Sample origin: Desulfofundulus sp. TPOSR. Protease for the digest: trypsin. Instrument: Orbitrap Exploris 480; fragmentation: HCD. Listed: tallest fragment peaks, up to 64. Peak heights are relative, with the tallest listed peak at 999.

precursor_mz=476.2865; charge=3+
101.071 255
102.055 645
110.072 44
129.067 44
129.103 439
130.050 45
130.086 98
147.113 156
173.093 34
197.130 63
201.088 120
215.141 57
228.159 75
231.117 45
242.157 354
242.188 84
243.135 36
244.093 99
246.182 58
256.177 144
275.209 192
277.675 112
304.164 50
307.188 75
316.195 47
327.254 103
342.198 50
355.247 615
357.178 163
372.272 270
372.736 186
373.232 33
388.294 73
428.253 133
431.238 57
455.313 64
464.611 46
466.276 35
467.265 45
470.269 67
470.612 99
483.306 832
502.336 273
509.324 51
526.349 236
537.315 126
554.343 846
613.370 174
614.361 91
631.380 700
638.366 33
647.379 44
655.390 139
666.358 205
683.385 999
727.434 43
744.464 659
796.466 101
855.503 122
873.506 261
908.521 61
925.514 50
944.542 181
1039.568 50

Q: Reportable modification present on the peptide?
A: Nope.

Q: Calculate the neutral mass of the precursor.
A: Applying (m/z − 1.00728) × 3 yields 1425.838 Da.

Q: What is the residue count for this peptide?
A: Its length is 12 residues.

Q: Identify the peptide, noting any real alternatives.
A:
#1 RVVQAEIENLKK (prob. 99%)

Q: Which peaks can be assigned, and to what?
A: 101.071 = immonium Q | 102.055 = immonium E | 129.103 = y1-H2O | 130.086 = y1-NH3 | 147.113 = y1 | 173.093 = int AE-CO | 201.088 = int AE | 215.141 = int EI-CO | 242.157 = b4^2 | 242.188 = int LK | 243.135 = int EI | 244.093 = int EN | 256.177 = b2 | 275.209 = y2 | 277.675 = b5^2 | 307.188 = y5-H2O^2 | 316.195 = y5^2 | 327.254 = a3 | 342.198 = b6^2 | 355.247 = b3 | 357.178 = int IEN | 372.736 = y6^2 | 388.294 = y3 | 428.253 = y7-H2O^2 | 455.313 = a4 | 466.276 = b4-NH3 | 470.612 = prec-NH3^3 | 483.306 = b4 | 502.336 = y4 | 526.349 = a5 | 537.315 = b5-NH3 | 554.343 = b5 | 613.370 = y5-H2O | 631.380 = y5 | 655.390 = a6 | 666.358 = b6-NH3 | 683.385 = b6 | 727.434 = y6-NH3 | 744.464 = y6 | 796.466 = b7 | 855.503 = y7-H2O | 873.506 = y7 | 925.514 = b8 | 944.542 = y8

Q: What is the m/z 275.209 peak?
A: m/z 275.209 corresponds to y2, i.e. the last 2 residues (KK), charge 1+.